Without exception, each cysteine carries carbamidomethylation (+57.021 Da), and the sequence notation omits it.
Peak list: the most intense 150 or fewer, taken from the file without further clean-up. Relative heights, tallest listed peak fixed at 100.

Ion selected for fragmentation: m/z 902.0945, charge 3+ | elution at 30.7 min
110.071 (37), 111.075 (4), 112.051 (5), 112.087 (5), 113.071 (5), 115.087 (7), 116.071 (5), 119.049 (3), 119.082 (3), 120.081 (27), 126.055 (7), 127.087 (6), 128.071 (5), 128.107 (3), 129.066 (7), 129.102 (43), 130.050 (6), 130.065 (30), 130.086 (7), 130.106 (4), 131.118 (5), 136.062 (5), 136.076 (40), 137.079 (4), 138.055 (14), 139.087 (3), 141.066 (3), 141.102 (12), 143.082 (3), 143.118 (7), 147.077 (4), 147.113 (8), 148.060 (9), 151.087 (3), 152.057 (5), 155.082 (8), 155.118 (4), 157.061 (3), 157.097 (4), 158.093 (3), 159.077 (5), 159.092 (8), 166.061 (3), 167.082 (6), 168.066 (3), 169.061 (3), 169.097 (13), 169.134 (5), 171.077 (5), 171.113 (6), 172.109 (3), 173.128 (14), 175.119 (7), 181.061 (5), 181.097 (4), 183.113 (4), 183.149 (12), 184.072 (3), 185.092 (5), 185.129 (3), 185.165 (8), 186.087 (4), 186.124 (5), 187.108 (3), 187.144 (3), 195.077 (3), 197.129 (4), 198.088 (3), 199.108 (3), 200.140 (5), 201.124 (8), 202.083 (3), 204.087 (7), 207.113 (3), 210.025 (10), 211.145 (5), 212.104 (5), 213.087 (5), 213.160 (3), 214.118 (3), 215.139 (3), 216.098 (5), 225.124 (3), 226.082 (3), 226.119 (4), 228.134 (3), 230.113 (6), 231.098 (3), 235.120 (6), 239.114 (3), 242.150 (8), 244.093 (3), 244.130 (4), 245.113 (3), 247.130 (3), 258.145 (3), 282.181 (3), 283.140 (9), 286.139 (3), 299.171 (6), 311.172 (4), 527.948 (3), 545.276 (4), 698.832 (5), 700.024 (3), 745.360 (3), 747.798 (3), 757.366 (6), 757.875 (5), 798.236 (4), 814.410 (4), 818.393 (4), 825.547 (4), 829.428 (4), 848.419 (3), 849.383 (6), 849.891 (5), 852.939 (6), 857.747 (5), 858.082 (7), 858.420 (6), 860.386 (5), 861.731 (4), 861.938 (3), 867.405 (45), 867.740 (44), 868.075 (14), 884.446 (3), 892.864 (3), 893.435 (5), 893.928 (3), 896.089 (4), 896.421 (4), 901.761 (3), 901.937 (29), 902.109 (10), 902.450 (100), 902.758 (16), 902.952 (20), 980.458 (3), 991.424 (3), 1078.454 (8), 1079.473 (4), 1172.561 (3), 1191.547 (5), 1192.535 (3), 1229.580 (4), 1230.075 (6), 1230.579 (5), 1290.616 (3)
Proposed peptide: LSQMQTHVSDTSVVLSMDNNRNLD
Match confidence: strong
Modifications: none
Elemental formula: C109H182N34O42S2
Cleavages seen: 9 of 23
Residues whose order the peaks leave open: L1-S2, Q3-V13, N19-R21, L23-D24
Annotated peaks:
imm H: 110.071
imm H 13C: 111.075
imm R-NH3: 112.087
a_2: 173.128
b_2-H2O: 183.113
b_2: 201.124
y_2: 247.130
b_3-H2O: 311.172
b_13-H2O²⁺: 698.832
y_6: 745.360
b_14²⁺: 757.366
b_16-H2O²⁺: 848.419
y_7: 860.386
precursor-H2O³⁺: 896.089
precursor-H2O³⁺ 13C: 896.421
b_18²⁺: 980.458
y_8: 991.424
y_9: 1078.454
b_21²⁺: 1172.561
y_10: 1191.547
b_22²⁺: 1229.580
b_22²⁺ 13C: 1230.075
b_22²⁺ 13C2: 1230.579
y_11: 1290.616

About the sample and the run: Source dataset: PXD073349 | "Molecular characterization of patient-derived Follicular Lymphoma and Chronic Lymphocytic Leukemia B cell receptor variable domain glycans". The biological material was derived from Homo sapiens. Sample details: material: B cell receptor immunoglobulin (gel band); isotype: IgM. Protein digestion was performed with Glu-C. The spectra were recorded on Orbitrap Exploris 480.